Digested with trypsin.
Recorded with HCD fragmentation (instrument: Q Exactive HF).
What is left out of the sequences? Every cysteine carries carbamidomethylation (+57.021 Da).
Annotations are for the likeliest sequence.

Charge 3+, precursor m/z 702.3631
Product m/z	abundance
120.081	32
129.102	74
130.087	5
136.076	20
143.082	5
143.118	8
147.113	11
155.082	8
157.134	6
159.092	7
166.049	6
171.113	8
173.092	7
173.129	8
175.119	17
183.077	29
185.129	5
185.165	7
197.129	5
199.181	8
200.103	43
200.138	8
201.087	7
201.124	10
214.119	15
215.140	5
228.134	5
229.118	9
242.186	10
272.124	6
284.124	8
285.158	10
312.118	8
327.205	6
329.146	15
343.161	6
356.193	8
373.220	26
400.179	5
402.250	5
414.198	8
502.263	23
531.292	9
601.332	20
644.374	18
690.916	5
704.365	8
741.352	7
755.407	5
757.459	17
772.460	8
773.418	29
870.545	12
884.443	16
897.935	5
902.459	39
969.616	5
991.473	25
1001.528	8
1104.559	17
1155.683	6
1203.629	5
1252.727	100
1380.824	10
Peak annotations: y1 = 175.119, y3 = 373.220, y4 = 502.263, y5 = 601.332, y7 = 773.418, y8 = 902.459, y9 = 1001.528, b2 = 200.138, b6 = 704.365, b9 = 991.473, b10 = 1104.559, b11 = 1203.629, y3-17 = 356.193, y7-18 = 755.407, y8-18 = 884.443, F immonium = 120.081
Potential peptides:
  AKFDELTADLVEATVEPTR: 0.99
Mods: none; Molecular formula: C92H149N23O33; Error: -0.6 ppm; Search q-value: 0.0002; Observed mass: 2104.067 Da
Probable second peptide in the scan: AQEAAAALKPGEVLLLENLR, 3+, precursor 702.74. Ions: b2 = 200.103, b3 = 329.146, y3 = 402.250, y4 = 531.292, y5 = 644.374, y6 = 757.459, y7 = 870.545, y8 = 969.616, y10 = 1155.683, y11 = 1252.727, y12 = 1380.824